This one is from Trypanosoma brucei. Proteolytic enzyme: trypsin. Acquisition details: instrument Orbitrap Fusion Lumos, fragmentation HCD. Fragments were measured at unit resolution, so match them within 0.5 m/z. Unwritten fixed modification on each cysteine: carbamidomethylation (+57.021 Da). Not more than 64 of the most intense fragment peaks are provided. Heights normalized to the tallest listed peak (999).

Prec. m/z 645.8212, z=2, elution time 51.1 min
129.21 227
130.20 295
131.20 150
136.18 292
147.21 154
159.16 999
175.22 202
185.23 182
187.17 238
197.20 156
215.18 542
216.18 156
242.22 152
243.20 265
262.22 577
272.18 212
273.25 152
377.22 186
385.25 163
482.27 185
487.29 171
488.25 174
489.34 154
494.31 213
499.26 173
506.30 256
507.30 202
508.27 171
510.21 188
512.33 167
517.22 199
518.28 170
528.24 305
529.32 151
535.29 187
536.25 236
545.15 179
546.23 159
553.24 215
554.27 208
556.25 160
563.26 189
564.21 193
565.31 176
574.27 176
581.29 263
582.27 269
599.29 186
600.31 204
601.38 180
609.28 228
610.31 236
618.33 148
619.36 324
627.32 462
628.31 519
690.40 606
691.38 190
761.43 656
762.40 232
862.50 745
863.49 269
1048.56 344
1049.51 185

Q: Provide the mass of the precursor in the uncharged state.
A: 1289.628 Da, found by subtracting 1.00728 from the m/z and multiplying the difference by 2.

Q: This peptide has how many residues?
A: Residue count: 11.

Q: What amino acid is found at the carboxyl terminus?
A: R, arginine.

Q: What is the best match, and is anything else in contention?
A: ELWTAAIEDSR - 99%

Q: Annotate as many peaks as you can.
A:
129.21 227 unassigned
130.20 295 unassigned
131.20 150 unassigned
136.18 292 unassigned
147.21 154 unassigned
159.16 999 Imm-W
175.22 202 y1
185.23 182 unassigned
187.17 238 unassigned
197.20 156 unassigned
215.18 542 a2
216.18 156 unassigned
242.22 152 unassigned
243.20 265 b2
262.22 577 y2
272.18 212 unassigned
273.25 152 unassigned
377.22 186 y3
385.25 163 unassigned
482.27 185 unassigned
487.29 171 unassigned
488.25 174 y4-H2O
489.34 154 unassigned
494.31 213 unassigned
499.26 173 unassigned
506.30 256 y4
507.30 202 unassigned
508.27 171 unassigned
510.21 188 unassigned
512.33 167 b4-H2O
517.22 199 unassigned
518.28 170 unassigned
528.24 305 unassigned
529.32 151 unassigned
535.29 187 unassigned
536.25 236 unassigned
545.15 179 unassigned
546.23 159 unassigned
553.24 215 unassigned
554.27 208 unassigned
556.25 160 unassigned
563.26 189 unassigned
564.21 193 unassigned
565.31 176 unassigned
574.27 176 unassigned
581.29 263 unassigned
582.27 269 unassigned
599.29 186 unassigned
600.31 204 unassigned
601.38 180 unassigned
609.28 228 unassigned
610.31 236 unassigned
618.33 148 unassigned
619.36 324 y5
627.32 462 unassigned
628.31 519 unassigned
690.40 606 y6
691.38 190 y6+i
761.43 656 y7
762.40 232 y7+i
862.50 745 y8
863.49 269 y8+i
1048.56 344 y9
1049.51 185 y9+i

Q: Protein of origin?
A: Uncharacterized protein (Tb10.6k15.1050, Q38A40), residues 244 to 254.

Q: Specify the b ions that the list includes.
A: b2.